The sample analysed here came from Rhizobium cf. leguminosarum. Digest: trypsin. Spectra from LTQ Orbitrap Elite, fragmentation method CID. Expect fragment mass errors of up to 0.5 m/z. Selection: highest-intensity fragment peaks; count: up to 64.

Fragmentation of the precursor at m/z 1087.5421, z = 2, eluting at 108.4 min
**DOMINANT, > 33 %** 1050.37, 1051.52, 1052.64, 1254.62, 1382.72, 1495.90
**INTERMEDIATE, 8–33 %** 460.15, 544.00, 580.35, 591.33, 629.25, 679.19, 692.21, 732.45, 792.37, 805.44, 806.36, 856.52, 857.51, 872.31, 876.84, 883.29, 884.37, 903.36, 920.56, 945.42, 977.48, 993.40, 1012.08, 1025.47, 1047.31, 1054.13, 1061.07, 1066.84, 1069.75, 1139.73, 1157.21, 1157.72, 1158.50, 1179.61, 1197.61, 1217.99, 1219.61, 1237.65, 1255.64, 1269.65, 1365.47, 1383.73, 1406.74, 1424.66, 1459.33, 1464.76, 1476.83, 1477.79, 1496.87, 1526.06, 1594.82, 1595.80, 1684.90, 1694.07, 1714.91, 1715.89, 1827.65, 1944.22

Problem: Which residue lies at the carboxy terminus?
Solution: R (arginine).

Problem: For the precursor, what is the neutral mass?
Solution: Multiplying (m/z − 1.00728) by 2 gives a neutral mass of 2173.070 Da.

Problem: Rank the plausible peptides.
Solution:
- YSTEVVLQGFGSTLTMLDGR	firm, 99%

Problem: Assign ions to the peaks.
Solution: y4 at 460.15, b5 at 580.35, y5 at 591.33, b6 at 679.19, y6 or y13^2 at 692.21, b7 at 792.37, y7 at 805.44, b8 at 920.56, b9 at 977.48, y9 at 993.40, y10 at 1050.37, y10 13C at 1051.52, y11-H2O at 1179.61, y11 at 1197.61, y12-NH3 at 1237.65, y12 at 1254.62, y12 13C at 1255.64, y13 at 1382.72, y13 13C at 1383.73, b14-H2O at 1464.76, y14-H2O at 1477.79, y14 at 1495.90, y14 13C at 1496.87, y15 at 1594.82, y15 13C at 1595.80, y16 at 1694.07, b16 at 1714.91, b16 13C at 1715.89

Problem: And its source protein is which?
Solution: Single-stranded DNA-binding protein (BMW22_09110, A0A1L3Z888, Rhizobium leguminosarum), residues 98 to 117; number of other genes with the same peptide: 18.